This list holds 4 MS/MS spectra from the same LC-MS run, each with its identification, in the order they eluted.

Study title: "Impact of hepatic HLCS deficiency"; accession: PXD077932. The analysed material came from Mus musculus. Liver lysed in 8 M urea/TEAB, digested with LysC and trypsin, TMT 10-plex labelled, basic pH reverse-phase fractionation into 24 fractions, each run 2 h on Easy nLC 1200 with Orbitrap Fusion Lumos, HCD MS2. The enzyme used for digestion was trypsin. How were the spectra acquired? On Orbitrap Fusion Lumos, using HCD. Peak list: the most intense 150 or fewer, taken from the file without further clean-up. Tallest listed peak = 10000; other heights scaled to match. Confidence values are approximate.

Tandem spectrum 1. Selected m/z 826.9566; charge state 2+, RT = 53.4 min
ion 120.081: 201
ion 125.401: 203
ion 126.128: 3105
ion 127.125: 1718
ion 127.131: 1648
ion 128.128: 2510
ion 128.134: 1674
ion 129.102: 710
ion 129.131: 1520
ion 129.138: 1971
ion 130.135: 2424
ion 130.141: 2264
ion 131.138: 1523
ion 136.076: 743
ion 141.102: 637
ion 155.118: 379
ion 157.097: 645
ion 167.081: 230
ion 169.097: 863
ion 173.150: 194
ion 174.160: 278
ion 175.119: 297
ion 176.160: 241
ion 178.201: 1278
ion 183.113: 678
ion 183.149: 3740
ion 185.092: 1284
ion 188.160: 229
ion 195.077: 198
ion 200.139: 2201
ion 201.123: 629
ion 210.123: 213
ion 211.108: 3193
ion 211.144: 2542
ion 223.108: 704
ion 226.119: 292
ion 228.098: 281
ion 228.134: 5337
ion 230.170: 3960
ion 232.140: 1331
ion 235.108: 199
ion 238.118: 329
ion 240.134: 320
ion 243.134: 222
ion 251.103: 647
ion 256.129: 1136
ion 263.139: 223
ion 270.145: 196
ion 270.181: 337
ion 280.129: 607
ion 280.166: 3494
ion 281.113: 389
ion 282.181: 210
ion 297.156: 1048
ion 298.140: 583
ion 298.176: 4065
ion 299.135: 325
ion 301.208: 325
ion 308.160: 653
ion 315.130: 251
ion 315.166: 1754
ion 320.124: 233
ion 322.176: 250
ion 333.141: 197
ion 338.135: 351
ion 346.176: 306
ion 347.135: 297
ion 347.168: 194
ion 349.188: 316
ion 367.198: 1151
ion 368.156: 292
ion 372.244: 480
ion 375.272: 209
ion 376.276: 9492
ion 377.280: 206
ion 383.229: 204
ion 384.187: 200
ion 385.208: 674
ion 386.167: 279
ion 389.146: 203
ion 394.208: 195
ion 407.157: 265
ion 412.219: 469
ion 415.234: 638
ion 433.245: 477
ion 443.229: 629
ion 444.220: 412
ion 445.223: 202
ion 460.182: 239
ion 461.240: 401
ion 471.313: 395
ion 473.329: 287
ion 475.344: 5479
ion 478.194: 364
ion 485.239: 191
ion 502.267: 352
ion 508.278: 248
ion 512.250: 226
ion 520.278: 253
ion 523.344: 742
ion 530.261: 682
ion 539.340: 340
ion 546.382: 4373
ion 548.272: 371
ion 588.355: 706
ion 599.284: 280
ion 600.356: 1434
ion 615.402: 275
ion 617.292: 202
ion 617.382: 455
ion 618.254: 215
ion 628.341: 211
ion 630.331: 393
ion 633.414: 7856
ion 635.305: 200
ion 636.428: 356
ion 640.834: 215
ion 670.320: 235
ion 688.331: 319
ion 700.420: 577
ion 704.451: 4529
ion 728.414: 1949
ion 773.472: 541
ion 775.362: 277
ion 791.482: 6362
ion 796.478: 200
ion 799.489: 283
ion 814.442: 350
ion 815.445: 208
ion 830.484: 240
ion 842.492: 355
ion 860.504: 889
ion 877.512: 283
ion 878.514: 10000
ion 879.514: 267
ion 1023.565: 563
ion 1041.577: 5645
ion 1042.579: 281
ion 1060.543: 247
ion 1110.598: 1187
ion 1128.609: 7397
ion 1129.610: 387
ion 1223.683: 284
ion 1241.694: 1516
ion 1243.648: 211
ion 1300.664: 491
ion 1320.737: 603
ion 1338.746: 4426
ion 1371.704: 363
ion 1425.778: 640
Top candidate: NLSPLSYSSASAVK(+229.16)
Reliability: confident, 99%
Peak labels: 878.514 is y7; 376.276 is y1; 633.414 is y4; 1128.609 is y9; 791.482 is y6; 1041.577 is y8; 475.344 is y2; 228.134 is b2; 704.451 is y5; 1338.746 is y11; 546.382 is y3; 298.176 is int(LSP); 230.170 is tag ion; 183.149 is int(PL-28); 280.166 is int(LSP-18); 211.108 is b2-17; 126.128 is tag reporter; 211.144 is int(PL); 128.128 is tag reporter; 130.135 is tag reporter; 130.141 is tag reporter; 200.139 is a2; 129.138 is tag reporter; 315.166 is b3; 127.125 is tag reporter; 128.134 is tag reporter; 127.131 is tag reporter; 131.138 is tag reporter; 129.131 is tag reporter; 1241.694 is y10; 185.092 is int(SP); 1110.598 is y9-18; 297.156 is b3-18; 860.504 is y7-18; 136.076 is Imm-Y; 223.108 is int(SY-28); 183.113 is int(LS-18); 385.208 is int(SPLS); 251.103 is int(SY); 157.097 is int(SP-28); 1425.778 is y12; 201.123 is int(LS); 1320.737 is y11-18; 298.140 is b3-17; 1023.565 is y8-18; 773.472 is y6-18; 412.219 is b4; 461.240 is int(PLSY); 1129.610 is y9 13C; 548.272 is int(PLSYS); 338.135 is int(SYS); 1223.683 is y10-18; 1042.579 is y8 13C; 615.402 is y4-18; 879.514 is y7 13C; 508.278 is b5-17; 320.124 is int(SYS-18); 167.081 is int(SP-18); 210.123 is b2-18; 377.280 is y1 13C; 635.305 is int(PLSYSS); 333.141 is int(SSAS); 394.208 is b4-18

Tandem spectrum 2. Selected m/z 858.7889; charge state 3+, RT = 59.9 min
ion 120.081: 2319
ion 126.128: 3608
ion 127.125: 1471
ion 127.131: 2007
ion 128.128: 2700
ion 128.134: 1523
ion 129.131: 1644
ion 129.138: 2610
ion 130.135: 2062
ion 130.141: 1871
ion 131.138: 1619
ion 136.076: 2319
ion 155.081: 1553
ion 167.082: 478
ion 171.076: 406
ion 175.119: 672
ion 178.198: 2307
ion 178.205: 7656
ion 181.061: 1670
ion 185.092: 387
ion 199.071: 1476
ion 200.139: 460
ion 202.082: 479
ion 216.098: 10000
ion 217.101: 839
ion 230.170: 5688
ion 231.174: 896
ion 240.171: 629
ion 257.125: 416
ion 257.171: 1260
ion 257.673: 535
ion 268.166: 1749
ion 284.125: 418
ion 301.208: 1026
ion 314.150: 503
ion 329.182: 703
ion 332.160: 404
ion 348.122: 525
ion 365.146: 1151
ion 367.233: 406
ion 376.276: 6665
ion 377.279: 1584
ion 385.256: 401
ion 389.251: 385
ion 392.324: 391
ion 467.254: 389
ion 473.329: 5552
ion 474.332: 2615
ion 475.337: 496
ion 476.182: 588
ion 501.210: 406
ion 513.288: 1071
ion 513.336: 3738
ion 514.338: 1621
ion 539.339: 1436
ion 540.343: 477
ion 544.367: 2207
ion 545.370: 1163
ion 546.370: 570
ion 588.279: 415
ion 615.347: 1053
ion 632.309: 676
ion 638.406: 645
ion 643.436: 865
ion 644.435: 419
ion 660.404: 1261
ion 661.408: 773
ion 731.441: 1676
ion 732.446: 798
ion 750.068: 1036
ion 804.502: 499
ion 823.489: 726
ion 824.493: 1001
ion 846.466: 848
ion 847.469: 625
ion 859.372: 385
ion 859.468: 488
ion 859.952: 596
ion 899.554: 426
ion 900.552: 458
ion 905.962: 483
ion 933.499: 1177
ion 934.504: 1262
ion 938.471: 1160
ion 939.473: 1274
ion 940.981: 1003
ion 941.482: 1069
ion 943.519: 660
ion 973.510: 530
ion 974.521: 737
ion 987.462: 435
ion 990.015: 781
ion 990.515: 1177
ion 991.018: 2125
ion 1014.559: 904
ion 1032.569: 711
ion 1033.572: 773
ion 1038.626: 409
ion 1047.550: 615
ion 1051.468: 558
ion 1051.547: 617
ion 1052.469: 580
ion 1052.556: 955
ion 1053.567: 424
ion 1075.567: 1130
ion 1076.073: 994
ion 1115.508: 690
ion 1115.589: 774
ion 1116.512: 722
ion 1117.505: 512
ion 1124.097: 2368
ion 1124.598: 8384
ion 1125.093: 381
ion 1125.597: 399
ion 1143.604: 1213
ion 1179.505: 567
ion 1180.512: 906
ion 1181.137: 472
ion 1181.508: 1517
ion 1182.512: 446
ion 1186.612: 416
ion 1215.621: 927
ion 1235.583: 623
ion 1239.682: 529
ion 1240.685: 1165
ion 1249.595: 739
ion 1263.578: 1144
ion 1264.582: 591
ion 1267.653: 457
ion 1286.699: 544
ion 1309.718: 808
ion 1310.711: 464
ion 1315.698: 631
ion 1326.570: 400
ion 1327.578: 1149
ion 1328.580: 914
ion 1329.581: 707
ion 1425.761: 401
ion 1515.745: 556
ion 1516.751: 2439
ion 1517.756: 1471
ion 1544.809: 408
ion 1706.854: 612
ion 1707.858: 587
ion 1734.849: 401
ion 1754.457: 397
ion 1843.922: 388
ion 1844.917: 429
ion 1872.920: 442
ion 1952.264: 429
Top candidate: SQLPGIVAGGRDDLYVSDAFHK(+229.16)
Reliability: probable, 90%
Peak labels: 216.098 is b2; 376.276 is y1; 230.170 is tag ion; 513.336 is y2; 126.128 is tag reporter; 128.128 is tag reporter; 129.138 is tag reporter; 120.081 is Imm-F; 136.076 is Imm-Y; 991.018 is y16^2+ 13C2; 130.135 is tag reporter; 127.131 is tag reporter; 130.141 is tag reporter; 268.166 is int(LPG); 731.441 is y4; 129.131 is tag reporter; 514.338 is y2 13C; 131.138 is tag reporter; 377.279 is y1 13C; 128.134 is tag reporter; 199.071 is b2-17; 127.125 is tag reporter; 934.504 is y6 13C; 660.404 is y3; 257.171 is y2^2+; 933.499 is y6; 990.515 is y16^2+ 13C; 1014.559 is y7-18; 231.174 is tag ion 13C; 846.466 is y5; 217.101 is b2 13C; 732.446 is y4 13C; 990.015 is y16^2+; 1033.572 is y7 13C; 661.408 is y3 13C; 1032.569 is y7; 329.182 is b3; 847.469 is y5 13C; 257.673 is y2^2+ 13C; 1844.917 is b18 13C; 367.233 is int(PGIV); 467.254 is y6^2+; 1843.922 is b18

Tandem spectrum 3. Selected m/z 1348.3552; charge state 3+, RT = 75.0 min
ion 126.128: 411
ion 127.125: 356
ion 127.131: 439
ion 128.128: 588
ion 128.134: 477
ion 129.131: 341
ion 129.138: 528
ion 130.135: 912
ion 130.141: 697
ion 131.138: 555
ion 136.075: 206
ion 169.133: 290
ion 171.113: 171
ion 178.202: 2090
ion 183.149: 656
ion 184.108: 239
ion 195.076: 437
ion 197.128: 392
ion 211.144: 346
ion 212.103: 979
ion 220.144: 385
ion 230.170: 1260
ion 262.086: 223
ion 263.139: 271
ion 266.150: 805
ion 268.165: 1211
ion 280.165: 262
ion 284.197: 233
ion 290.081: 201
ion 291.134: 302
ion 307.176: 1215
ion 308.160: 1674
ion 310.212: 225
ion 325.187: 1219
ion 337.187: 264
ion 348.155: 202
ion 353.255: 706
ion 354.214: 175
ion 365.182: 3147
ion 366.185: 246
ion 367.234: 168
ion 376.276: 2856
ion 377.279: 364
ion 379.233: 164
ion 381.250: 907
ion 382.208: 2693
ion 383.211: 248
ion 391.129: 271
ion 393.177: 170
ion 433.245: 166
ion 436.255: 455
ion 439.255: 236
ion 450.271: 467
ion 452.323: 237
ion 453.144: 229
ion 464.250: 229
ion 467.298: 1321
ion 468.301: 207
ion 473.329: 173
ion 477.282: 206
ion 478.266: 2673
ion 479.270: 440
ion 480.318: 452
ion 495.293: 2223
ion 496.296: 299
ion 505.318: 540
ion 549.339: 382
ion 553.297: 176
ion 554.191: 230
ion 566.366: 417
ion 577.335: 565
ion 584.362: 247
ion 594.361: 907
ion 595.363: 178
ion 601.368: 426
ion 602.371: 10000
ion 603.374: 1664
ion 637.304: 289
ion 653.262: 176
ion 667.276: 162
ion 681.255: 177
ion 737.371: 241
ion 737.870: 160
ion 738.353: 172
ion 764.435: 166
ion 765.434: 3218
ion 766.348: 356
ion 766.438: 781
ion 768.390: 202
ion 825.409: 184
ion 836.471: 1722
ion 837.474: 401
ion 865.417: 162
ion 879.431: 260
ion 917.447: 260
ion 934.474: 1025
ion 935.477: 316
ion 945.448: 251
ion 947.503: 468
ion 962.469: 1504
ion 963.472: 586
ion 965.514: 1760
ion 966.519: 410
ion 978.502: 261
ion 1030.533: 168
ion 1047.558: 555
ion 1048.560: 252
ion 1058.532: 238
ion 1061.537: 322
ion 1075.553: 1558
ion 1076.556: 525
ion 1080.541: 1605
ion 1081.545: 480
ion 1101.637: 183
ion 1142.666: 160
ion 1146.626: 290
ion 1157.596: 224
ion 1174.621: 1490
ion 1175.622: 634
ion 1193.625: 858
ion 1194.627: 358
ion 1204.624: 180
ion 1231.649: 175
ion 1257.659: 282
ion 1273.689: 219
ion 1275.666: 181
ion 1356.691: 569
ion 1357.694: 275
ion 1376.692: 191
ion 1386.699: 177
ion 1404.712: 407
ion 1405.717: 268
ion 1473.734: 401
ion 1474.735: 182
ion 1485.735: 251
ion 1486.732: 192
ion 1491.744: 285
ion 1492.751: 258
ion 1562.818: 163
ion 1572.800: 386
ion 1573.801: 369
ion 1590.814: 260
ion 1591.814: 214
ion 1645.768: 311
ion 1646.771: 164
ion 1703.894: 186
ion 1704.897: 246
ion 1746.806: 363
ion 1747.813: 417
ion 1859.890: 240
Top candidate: NPLGLVPVLENSQGHLVTESVITC(+57.02)EYLDEAYPEK(+229.16)
Reliability: confident, 99%
Peak labels: 602.371 is y3; 765.434 is y4; 365.182 is b4-17; 376.276 is y1; 382.208 is b4; 478.266 is b5-17; 495.293 is b5; 965.514 is y6; 836.471 is y5; 308.160 is b3-17; 603.374 is y3 13C; 1080.541 is y7; 467.298 is a5; 230.170 is tag ion; 325.187 is b3; 307.176 is b3-18; 268.165 is int(PLG); 212.103 is b2; 130.135 is tag reporter; 381.250 is int(PLGL); 594.361 is b6; 1193.625 is y8; 766.438 is y4 13C; 130.141 is tag reporter; 183.149 is int(PL-28); 128.128 is tag reporter; 1356.691 is y9; 577.335 is b6-17; 131.138 is tag reporter; 505.318 is y2; 129.138 is tag reporter; 1081.545 is y7 13C; 128.134 is tag reporter; 947.503 is y6-18; 480.318 is int(PLGLV); 479.270 is b5-17 13C; 127.131 is tag reporter; 195.076 is b2-17; 1747.813 is y12 13C; 566.366 is a6; 126.128 is tag reporter; 966.519 is y6 13C; 837.474 is y5 13C; 197.128 is int(VP); 377.279 is y1 13C; 1746.806 is y12; 1194.627 is y8 13C; 127.125 is tag reporter; 211.144 is int(PL); 129.131 is tag reporter; 1645.768 is y11; 496.296 is b5 13C; 169.133 is int(VP-28); 1357.694 is y9 13C; 391.129 is int(TC(+57.02)E); 1485.735 is y10; 383.211 is b4 13C; 584.362 is y3-18; 366.185 is b4-17 13C; 1859.890 is y13; 184.108 is a2; 439.255 is int(PVLE); 284.197 is int(LGL); 554.191 is int(TC(+57.02)EY); 453.144 is int(C(+57.02)EY); 310.212 is int(LVP); 262.086 is int(TC(+57.02)); 468.301 is a5 13C; 136.075 is Imm-Y; 477.282 is b5-18; 290.081 is int(C(+57.02)E); 1486.732 is y10 13C; 595.363 is b6 13C; 553.297 is int(PVLEN); 354.214 is a4; 171.113 is int(LG); 367.234 is int(GLVP); 1646.771 is y11 13C

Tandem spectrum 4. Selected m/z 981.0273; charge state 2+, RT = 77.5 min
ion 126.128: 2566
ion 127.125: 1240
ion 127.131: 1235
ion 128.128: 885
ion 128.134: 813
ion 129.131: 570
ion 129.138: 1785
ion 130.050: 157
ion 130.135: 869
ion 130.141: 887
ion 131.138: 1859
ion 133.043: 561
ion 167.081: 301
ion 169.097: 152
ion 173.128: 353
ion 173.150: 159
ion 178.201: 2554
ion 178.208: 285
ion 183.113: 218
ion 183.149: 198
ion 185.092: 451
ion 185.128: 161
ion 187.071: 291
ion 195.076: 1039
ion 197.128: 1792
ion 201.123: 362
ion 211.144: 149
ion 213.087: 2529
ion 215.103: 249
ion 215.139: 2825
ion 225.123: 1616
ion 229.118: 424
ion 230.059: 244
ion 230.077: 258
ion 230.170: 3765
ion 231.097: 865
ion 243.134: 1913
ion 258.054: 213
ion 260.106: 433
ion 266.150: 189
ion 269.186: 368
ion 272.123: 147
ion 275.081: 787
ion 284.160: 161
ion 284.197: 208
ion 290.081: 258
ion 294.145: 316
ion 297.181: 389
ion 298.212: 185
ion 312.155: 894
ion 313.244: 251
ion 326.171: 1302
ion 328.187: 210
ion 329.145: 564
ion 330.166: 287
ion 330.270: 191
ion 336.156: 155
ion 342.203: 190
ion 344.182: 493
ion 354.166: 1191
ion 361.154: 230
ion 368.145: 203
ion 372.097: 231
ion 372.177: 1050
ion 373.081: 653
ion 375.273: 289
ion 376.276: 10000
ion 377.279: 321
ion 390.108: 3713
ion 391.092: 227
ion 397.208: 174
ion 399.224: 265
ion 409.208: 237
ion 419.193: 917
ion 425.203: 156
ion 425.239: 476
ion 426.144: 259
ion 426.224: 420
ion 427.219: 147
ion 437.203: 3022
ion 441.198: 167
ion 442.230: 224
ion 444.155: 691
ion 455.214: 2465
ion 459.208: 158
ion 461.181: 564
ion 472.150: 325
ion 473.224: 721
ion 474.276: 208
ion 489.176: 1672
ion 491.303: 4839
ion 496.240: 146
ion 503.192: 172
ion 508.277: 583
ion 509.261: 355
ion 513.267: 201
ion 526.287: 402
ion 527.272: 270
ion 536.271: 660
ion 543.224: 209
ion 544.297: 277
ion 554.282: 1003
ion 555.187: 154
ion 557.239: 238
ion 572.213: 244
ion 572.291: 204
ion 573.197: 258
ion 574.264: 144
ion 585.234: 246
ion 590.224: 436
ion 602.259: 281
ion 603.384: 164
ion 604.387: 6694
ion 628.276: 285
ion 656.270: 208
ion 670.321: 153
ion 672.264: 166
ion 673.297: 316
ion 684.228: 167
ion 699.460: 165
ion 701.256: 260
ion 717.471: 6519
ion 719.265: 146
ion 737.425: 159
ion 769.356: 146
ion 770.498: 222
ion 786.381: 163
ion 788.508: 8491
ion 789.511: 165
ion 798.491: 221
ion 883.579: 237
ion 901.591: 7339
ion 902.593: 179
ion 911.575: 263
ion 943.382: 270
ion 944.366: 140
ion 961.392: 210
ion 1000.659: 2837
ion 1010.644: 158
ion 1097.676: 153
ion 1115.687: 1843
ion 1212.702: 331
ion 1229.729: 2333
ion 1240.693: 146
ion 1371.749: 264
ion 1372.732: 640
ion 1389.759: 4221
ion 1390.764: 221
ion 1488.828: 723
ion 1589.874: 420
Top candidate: ELETVC(+57.02)NDVLALLDK(+229.16)
Reliability: confident, 99%
Peak labels: 376.276 is y1; 788.508 is y5; 901.591 is y6; 604.387 is y3; 717.471 is y4; 491.303 is y2; 1389.759 is y10; 230.170 is tag ion; 390.108 is int(C(+57.02)ND); 1000.659 is y7; 215.139 is a2; 126.128 is tag reporter; 213.087 is int(ET-18); 455.214 is b4-18; 1229.729 is y9; 243.134 is b2; 131.138 is tag reporter; 1115.687 is y8; 129.138 is tag reporter; 489.176 is int(VC(+57.02)ND); 225.123 is b2-18; 127.125 is tag reporter; 127.131 is tag reporter; 354.166 is b3-18; 372.177 is b3; 554.282 is b5-18; 312.155 is int(ETV-18); 130.141 is tag reporter; 128.128 is tag reporter; 130.135 is tag reporter; 231.097 is int(ET); 128.134 is tag reporter; 275.081 is int(C(+57.02)N); 1488.828 is y11; 473.224 is b4; 1372.732 is y10-17; 129.131 is tag reporter; 329.145 is int(NDV); 133.043 is Imm-C(cam); 344.182 is a3; 260.106 is int(VC(+57.02)); 229.118 is int(LD); 1589.874 is y12; 201.123 is int(TV); 173.128 is int(TV-28); 1212.702 is y9-17; 377.279 is y1 13C; 330.166 is int(ETV); 544.297 is a5; 943.382 is b8-18; 399.224 is int(DVLA); 1371.749 is y10-18; 230.077 is int(ND); 215.103 is int(DV); 883.579 is y6-18; 361.154 is int(TVC(+57.02)); 442.230 is int(NDVL); 770.498 is y5-18; 1390.764 is y10 13C; 183.113 is int(TV-18); 328.187 is int(DVL); 961.392 is b8; 474.276 is y2-17; 284.197 is int(VLA); 572.291 is b5; 342.203 is int(LLD); 298.212 is int(LAL); 902.593 is y6 13C; 789.511 is y5 13C; 699.460 is y4-18; 185.128 is int(LA); 1097.676 is y8-18; 944.366 is b8-17